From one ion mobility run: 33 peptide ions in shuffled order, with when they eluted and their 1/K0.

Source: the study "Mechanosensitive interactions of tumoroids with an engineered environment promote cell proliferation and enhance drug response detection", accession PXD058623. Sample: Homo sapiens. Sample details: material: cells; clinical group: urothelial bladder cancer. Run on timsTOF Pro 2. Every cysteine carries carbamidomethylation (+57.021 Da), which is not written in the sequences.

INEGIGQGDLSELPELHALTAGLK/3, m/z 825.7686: 39.0 min, 1/K0 0.991
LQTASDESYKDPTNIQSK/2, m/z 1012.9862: 12.8 min, 1/K0 1.122
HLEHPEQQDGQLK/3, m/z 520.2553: 7.1 min, 1/K0 0.800
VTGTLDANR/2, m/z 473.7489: 8.5 min, 1/K0 0.789
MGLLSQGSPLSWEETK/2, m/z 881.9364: 34.2 min, 1/K0 1.124
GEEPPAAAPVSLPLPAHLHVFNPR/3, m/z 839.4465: 34.0 min, 1/K0 0.959
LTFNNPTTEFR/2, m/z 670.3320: 28.2 min, 1/K0 0.927
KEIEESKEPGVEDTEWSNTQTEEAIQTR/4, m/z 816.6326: 20.7 min, 1/K0 0.924
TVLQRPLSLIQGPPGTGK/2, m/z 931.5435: 30.2 min, 1/K0 1.117
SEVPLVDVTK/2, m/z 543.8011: 24.5 min, 1/K0 0.833
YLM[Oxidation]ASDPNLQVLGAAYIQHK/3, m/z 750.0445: 33.0 min, 1/K0 0.981
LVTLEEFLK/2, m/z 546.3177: 38.8 min, 1/K0 0.847
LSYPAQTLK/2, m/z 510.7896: 18.1 min, 1/K0 0.822
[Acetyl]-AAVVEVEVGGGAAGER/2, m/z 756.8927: 33.2 min, 1/K0 1.016
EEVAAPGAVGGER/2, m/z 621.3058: 12.4 min, 1/K0 0.861
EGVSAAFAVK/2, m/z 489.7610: 20.9 min, 1/K0 0.790
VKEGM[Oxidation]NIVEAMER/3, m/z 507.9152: 19.7 min, 1/K0 0.762
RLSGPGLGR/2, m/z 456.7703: 9.7 min, 1/K0 0.776
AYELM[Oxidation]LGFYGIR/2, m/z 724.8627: 38.0 min, 1/K0 0.962
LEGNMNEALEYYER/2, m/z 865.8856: 30.0 min, 1/K0 1.049
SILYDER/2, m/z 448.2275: 16.0 min, 1/K0 0.779
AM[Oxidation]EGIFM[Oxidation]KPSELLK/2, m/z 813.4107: 27.4 min, 1/K0 1.041
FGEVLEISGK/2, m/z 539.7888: 27.2 min, 1/K0 0.810
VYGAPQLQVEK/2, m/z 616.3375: 20.9 min, 1/K0 0.876
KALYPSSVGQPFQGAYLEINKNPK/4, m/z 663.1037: 29.4 min, 1/K0 0.931
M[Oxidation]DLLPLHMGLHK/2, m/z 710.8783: 28.1 min, 1/K0 0.981
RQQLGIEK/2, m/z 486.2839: 8.4 min, 1/K0 0.805
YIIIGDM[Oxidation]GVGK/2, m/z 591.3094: 25.6 min, 1/K0 0.880
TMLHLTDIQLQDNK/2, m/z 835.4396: 28.3 min, 1/K0 1.075
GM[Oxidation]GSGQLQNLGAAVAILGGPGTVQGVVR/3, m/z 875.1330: 39.9 min, 1/K0 1.093
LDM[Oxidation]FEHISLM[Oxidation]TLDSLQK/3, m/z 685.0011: 34.8 min, 1/K0 0.910
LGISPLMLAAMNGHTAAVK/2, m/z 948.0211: 35.9 min, 1/K0 1.164
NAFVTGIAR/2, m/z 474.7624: 20.6 min, 1/K0 0.765